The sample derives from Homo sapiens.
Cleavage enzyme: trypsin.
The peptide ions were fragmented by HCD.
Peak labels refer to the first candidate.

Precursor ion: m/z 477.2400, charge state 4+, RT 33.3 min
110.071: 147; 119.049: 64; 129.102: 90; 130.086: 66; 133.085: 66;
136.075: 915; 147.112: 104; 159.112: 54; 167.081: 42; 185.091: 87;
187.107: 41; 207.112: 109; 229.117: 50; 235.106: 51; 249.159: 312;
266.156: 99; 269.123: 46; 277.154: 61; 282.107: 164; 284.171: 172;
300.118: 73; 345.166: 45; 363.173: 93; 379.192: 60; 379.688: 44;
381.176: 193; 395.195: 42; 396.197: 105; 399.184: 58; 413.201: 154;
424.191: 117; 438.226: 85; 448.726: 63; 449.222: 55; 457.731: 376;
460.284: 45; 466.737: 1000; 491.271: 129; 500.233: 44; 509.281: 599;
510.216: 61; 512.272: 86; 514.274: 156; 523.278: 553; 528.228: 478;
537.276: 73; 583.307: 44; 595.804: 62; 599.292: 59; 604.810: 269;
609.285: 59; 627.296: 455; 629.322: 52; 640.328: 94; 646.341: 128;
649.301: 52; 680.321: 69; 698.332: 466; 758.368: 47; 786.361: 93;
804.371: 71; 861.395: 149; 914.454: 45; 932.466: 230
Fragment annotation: H immonium (110.07), y1-H2O (129.10), y1-NH3 (130.09), Y immonium (136.08), y1 (147.11), int(SV-CO) (159.11), a2 (185.09), int(SV) (187.11), int(AY-CO) (207.11), int(VE) (229.12), int(AY) (235.11), int(YI-CO) (249.16), int(YI) (277.15), b3-H2O (282.11), y2 (284.17), b3 (300.12), int(QHP) (363.17), y6-NH3^2 (379.19), b4-H2O (381.18), b4 (399.18), int(PSVE) (413.20), int(GTQH) (424.19), y7^2 (438.23), y8-H2O^2 (457.73), y8^2 (466.74), y4-H2O (491.27), a5 (500.23), y4 (509.28), b5-H2O (510.22), int(PSVEV) (512.27), y9-H2O^2 (514.27), y9^2 (523.28), b5 (528.23), int(PSVEVA) (583.31), y10-H2O^2 (595.80), y10^2 (604.81), b6-H2O (609.29), b6 (627.30), y11^2 (640.33), y5 (646.34), b7-H2O (680.32), b7 (698.33), b8 (861.40), y8-H2O (914.45), y8 (932.47)
Interpretation: DPSVEVAYIGTQHPQHK, probability 95%
Molecular formula: C84H128N24O27
Calculated mass: 1904.9381 Da
Mass error: -3.8 ppm
Protein match: Trans-1,2-dihydrobenzene-1,2-diol dehydrogenase (DHDH, Q9UQ10)
Measured neutral mass: 1904.931 Da